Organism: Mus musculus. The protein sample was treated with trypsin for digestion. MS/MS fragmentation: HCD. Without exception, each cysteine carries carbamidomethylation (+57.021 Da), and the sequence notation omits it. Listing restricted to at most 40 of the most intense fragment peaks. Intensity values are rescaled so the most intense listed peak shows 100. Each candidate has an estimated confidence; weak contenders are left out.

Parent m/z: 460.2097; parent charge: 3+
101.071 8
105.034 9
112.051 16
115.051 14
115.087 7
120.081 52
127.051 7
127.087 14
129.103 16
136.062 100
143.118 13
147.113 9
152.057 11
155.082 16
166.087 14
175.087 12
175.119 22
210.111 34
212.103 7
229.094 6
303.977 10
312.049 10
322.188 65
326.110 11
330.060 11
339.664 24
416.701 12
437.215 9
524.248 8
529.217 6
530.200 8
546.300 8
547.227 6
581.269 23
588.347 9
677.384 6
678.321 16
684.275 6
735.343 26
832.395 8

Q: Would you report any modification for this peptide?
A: Yes (deamidation on N13).

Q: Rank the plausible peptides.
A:
1. GGGGNFGPGPGSN[Deamidated]FR - secure

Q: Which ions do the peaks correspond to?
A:
175.119  y1
322.188  y2
437.215  y3
524.248  y4
581.269  y5
678.321  y6
339.664  y6^2
735.343  y7
832.395  y8
416.701  y8^2
115.051  b2
229.094  b4
547.227  b7
326.110  b5-NH3
529.217  b7-H2O
530.200  b7-NH3
684.275  b9-NH3
127.087  internal-GP-CO
155.082  internal-GP
212.103  internal-GPG
120.081  imm(F)

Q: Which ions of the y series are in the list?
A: y1, y2, y3, y4, y5, y6, y7 and y8.